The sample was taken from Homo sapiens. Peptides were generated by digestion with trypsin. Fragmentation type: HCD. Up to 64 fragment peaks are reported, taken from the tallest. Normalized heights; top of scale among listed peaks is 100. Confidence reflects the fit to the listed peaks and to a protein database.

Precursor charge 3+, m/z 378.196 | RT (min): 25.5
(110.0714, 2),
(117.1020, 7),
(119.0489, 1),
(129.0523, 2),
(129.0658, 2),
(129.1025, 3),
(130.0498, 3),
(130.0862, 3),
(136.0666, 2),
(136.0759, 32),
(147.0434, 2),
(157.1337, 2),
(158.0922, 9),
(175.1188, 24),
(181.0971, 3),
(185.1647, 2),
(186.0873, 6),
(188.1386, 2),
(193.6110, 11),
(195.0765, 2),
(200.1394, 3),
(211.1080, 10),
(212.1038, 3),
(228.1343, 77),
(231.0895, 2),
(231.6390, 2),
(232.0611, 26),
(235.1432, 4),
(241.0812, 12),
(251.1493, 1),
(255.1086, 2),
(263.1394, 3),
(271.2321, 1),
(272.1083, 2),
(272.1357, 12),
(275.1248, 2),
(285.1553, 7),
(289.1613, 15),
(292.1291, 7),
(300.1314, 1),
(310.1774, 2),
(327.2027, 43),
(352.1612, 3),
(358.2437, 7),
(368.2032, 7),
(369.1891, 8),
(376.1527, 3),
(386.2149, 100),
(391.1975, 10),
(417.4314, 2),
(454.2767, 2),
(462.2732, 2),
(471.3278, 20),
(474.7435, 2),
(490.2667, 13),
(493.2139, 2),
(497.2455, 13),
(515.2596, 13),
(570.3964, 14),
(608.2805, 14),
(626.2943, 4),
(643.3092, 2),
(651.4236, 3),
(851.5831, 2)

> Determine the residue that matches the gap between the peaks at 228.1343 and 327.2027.
Here the gap is 99.0684, a match for valine (V) with its residue mass of 99.0684.

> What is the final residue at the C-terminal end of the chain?
Arginine [R].

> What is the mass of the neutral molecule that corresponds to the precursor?
1131.566 Da = 3 × (m/z − 1.00728).

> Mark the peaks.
{"175.1188": "y1 +R", "289.1613": "y2 +N", "386.2149": "y3 +P", "193.6110": "y3^2", "515.2596": "y4 +E", "228.1343": "b2 +VQ", "327.2027": "b3 +V", "490.2667": "b4 +Y", "158.0922": "y1-NH3", "272.1357": "y2-NH3", "368.2032": "y3-H2O", "369.1891": "y3-NH3", "497.2455": "y4-H2O", "626.2943": "y5-NH3", "211.1080": "b2-NH3", "310.1774": "b3-NH3", "200.1394": "a2", "462.2732": "a4", "212.1038": "internal PN", "235.1432": "internal VY-CO", "263.1394": "internal VY", "292.1291": "internal YQ", "391.1975": "internal QVY", "136.0759": "imm(Y)"}

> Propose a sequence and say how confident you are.
#1 VQVYQEPNR [very high]

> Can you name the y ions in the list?
y1, y2, y3 and y4.